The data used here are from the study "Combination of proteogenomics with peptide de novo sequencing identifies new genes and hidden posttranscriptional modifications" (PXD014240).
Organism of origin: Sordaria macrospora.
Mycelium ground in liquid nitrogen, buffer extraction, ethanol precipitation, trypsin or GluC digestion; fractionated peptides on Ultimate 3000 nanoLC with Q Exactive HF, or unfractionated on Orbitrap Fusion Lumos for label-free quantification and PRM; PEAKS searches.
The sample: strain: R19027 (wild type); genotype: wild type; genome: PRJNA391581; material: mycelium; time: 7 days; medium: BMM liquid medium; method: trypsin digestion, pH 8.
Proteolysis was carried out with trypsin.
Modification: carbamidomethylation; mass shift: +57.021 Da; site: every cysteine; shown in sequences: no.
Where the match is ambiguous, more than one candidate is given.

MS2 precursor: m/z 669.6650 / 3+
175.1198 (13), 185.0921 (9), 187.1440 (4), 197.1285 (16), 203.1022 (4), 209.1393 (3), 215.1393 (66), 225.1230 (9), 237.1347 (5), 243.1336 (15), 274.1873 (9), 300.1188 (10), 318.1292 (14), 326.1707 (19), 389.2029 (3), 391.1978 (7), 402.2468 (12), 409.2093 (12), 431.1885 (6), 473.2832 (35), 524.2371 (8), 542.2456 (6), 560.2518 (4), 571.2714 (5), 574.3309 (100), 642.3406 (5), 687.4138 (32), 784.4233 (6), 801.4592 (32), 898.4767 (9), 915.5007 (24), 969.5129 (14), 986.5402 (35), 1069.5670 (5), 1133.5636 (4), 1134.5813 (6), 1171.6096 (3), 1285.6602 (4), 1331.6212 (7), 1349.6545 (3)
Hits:
1. EITTDVNTM[+15.9949]ANNLTAQVR	99%
Chemical formula: C81H139N25O32S | Error: -0.3 ppm | From protein: histidine kinase (SMACR_00616, A0A8S8ZHC5) | Protein positions: 631-648 | Neutral mass: 2005.973 Da | Order not fixed by the main ion series: E1-I2, T3-D5, V6-T8
Marked peaks:
175.12,y1
274.19,y2
402.25,y3
473.28,y4
574.33,y5
687.41,y6
801.46,y7
915.50,y8
986.54,y9
1133.56,y10
243.13,b2
560.25,b5
784.42,y7-NH3
898.48,y8-NH3
969.51,y9-NH3
225.12,b2-H2O
326.17,b3-H2O
542.25,b5-H2O
215.14,a2
185.09,TT-H2O internal
203.10,TT internal
300.12,TTD-H2O internal
318.13,TTD internal